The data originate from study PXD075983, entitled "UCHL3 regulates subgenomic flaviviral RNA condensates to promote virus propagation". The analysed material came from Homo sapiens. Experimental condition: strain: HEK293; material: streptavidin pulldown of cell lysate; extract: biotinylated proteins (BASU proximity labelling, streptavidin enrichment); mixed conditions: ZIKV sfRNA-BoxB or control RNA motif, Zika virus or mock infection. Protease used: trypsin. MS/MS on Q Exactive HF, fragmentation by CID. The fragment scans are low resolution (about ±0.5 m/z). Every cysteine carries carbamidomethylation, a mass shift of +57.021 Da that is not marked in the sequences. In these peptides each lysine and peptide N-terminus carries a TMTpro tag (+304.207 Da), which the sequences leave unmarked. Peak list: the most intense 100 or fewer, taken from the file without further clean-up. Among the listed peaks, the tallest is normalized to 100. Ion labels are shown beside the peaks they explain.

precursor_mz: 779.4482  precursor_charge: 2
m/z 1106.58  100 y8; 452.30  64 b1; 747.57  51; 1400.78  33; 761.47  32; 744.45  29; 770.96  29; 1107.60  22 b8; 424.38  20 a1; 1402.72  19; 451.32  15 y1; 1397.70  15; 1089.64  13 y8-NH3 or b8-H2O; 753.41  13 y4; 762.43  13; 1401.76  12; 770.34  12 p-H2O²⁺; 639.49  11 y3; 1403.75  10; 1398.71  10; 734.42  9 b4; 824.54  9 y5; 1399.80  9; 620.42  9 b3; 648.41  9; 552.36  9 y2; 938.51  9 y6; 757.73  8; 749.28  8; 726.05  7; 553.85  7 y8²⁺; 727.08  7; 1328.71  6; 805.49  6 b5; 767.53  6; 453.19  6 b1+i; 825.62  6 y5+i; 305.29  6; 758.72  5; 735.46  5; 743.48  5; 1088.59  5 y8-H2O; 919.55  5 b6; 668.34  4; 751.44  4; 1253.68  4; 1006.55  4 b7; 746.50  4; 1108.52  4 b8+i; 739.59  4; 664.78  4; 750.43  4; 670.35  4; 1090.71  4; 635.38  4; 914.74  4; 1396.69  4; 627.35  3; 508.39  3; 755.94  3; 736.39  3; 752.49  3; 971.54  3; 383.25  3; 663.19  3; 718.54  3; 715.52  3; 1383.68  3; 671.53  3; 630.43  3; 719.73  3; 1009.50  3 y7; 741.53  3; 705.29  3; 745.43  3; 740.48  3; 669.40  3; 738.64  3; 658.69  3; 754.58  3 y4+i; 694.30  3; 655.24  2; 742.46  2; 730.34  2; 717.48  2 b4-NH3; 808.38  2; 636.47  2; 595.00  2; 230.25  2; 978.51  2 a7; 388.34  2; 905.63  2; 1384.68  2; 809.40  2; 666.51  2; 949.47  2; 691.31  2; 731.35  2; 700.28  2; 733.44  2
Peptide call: FPANANSTK (99%)
Elemental formula: C57[13C]14H114N14[15N]4O20; Calculated monoisotopic mass: 1556.8808 Da; Error: +0.7 ppm; Share of listed intensity explained: 43%; Cleavages seen: 8 of 8; From protein: S1 RNA-binding domain-containing protein 1 (SRBD1, Q8N5C6); Residues: 197-205